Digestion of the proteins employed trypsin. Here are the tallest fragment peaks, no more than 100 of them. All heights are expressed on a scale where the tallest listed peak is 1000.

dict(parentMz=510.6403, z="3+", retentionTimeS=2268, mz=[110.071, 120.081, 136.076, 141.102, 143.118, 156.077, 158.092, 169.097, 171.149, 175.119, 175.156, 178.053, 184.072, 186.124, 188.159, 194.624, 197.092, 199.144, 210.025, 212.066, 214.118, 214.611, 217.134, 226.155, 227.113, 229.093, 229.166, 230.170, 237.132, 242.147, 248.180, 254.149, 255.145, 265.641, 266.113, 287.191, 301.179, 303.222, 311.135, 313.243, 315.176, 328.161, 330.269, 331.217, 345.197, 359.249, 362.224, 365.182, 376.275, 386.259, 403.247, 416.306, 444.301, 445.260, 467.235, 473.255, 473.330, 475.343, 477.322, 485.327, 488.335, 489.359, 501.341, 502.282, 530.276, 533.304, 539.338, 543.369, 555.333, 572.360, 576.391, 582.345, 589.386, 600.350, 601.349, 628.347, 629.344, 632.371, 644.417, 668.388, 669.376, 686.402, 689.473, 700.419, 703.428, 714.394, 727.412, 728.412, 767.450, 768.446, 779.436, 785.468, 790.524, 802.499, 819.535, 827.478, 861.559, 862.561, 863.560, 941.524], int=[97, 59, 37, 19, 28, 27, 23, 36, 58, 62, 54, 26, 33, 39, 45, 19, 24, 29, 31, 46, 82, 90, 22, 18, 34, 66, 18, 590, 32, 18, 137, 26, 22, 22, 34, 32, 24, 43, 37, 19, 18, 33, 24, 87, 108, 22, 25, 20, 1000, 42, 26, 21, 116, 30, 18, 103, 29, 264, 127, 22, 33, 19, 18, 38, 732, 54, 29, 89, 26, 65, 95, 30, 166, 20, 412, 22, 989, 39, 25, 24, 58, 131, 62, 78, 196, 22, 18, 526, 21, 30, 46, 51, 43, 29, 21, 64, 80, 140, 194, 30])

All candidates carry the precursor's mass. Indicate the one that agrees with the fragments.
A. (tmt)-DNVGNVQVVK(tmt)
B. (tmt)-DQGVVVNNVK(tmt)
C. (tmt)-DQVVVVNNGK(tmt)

B, that is, (tmt)-DQGVVVNNVK(tmt). Matches (b and y ions) = 3 for A, 12 for B and 3 for C.

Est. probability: 99%
Labelled peaks: 376.275 -> y1 +K(tmt), 475.343 -> y2 +V, 589.386 -> y3 +N, 703.428 -> y4 +N, 802.499 -> y5 +V, 345.197 -> b1 +(tmt)-D, 473.255 -> b2 +Q, 530.276 -> b3 +G, 629.344 -> b4 +V, 728.412 -> b5 +V, 827.478 -> b6 +V, 941.524 -> b7 +N, 359.249 -> y1-17, 572.360 -> y3-17, 686.402 -> y4-17, 785.468 -> y5-17, 445.260 -> a2, 502.282 -> a3, 601.349 -> a4, 700.419 -> a5, 171.149 -> internal VV-28, 186.124 -> internal VN-28, 199.144 -> internal VV, 214.118 -> internal VN, 229.093 -> internal NN, 328.161 -> internal VNN, 230.170 -> whole tag